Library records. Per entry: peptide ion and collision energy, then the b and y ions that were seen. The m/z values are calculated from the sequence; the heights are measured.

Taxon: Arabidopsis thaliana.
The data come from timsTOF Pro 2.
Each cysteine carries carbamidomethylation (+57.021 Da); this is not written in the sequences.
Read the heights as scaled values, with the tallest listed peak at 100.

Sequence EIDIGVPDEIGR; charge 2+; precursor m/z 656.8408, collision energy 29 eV
358.161: 41 <b3>; 471.245: 39 <b4>; 528.266: 12 <b5>; 589.294: 36 <y5>;
627.335: 18 <b6>; 686.347: 100 <y6>; 785.415: 12 <y7>; 842.437: 41 <y8>;
1070.548: 21 <y10>

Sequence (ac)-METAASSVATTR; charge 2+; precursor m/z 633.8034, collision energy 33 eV
303.101: 51 <b2>; 377.214: 91 <y3>; 404.149: 37 <b3>; 448.251: 38 <y4>;
475.186: 37 <b4>; 546.223: 7 <b5>; 547.320: 100 <y5>; 634.352: 42 <y6>;
721.384: 80 <y7>; 792.421: 62 <y8>; 863.458: 43 <y9>; 964.506: 67 <y10>

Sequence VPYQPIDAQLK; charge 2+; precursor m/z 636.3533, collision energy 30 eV
488.250: 49 <b4>; 574.320: 100 <y5>; 687.404: 42 <y6>; 784.456: 91 <y7>;
912.515: 94 <y8>; 1012.510: 52 <b9>; 1075.578: 10 <y9>; 1172.631: 78 <y10>

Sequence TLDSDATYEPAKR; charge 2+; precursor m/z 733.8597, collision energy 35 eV
330.166: 71 <b3>; 417.198: 73 <b4>; 471.304: 87 <y4>; 532.225: 58 <b5>;
600.346: 21 <y5>; 603.262: 48 <b6>; 704.310: 47 <b7>; 763.410: 35 <y6>;
864.457: 86 <y7>; 935.495: 61 <y8>; 1050.521: 31 <y9>; 1137.553: 100 <y10>;
1252.580: 82 <y11>; 1292.600: 14 <b12>

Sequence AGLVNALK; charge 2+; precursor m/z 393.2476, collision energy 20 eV
331.234: 23 <y3>; 341.218: 19 <b4>; 445.277: 41 <y4>; 455.261: 37 <b5>;
526.298: 16 <b6>; 544.345: 100 <y5>; 657.429: 32 <y6>; 714.451: 37 <y7>

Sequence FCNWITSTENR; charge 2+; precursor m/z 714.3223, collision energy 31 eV
308.106: 51 <b2>; 422.149: 55 <b3>; 519.252: 47 <y4>; 606.284: 100 <y5>;
707.332: 94 <y6>; 721.313: 21 <b5>; 820.416: 78 <y7>; 1006.495: 35 <y8>;
1010.440: 84 <b8>; 1120.538: 72 <y9>

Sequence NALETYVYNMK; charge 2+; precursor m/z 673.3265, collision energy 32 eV
299.171: 58 <b3>; 392.196: 100 <y3>; 555.260: 55 <y4>; 654.328: 35 <y5>;
817.391: 35 <y6>; 918.439: 31 <y7>; 1047.482: 63 <y8>; 1160.566: 42 <y9>

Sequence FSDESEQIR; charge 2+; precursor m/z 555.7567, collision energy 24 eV
350.135: 53 <b3>; 416.262: 63 <y3>; 545.304: 10 <y4>; 632.336: 50 <y5>;
761.379: 34 <y6>; 876.406: 100 <y7>; 963.438: 56 <y8>

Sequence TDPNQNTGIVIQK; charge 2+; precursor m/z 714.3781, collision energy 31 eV
388.255: 48 <y3>; 487.324: 100 <y4>; 600.408: 29 <y5>; 657.429: 21 <y6>;
670.279: 34 <b6>; 758.477: 38 <y7>; 872.520: 61 <y8>; 941.432: 43 <b9>;
1000.579: 30 <y9>; 1040.501: 36 <b10>; 1153.585: 31 <b11>; 1281.643: 14 <b12>

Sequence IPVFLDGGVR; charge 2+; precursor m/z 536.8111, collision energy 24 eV
310.213: 14 <b3>; 388.230: 28 <y4>; 503.257: 49 <y5>; 570.365: 46 <b5>;
616.341: 33 <y6>; 763.410: 87 <y7>; 862.478: 71 <y8>; 959.531: 100 <y9>

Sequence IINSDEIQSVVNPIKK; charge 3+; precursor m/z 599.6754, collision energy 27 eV
485.345: 33 <y4>; 672.320: 40 <b6>; 698.456: 41 <y6>; 785.925: 100 <y14^2+>;
797.524: 19 <y7>; 842.467: 66 <y15^2+>; 884.556: 10 <y8>; 1012.615: 35 <y9>

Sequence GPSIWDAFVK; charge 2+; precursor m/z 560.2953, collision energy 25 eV
246.181: 65 <y2>; 579.314: 34 <y5>; 727.341: 43 <b7>; 765.393: 100 <y6>;
878.477: 71 <y7>; 965.509: 36 <y8>; 973.478: 27 <b9>

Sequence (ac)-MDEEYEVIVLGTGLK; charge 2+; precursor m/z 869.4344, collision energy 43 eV
289.085: 46 <b2>; 418.128: 45 <b3>; 475.287: 100 <y5>; 547.170: 62 <b4>;
588.372: 69 <y6>; 687.440: 48 <y7>; 710.234: 55 <b5>; 800.524: 38 <y8>;
839.276: 27 <b6>; 899.592: 31 <y9>; 938.345: 26 <b7>; 1028.635: 35 <y10>;
1051.429: 41 <b8>; 1191.698: 40 <y11>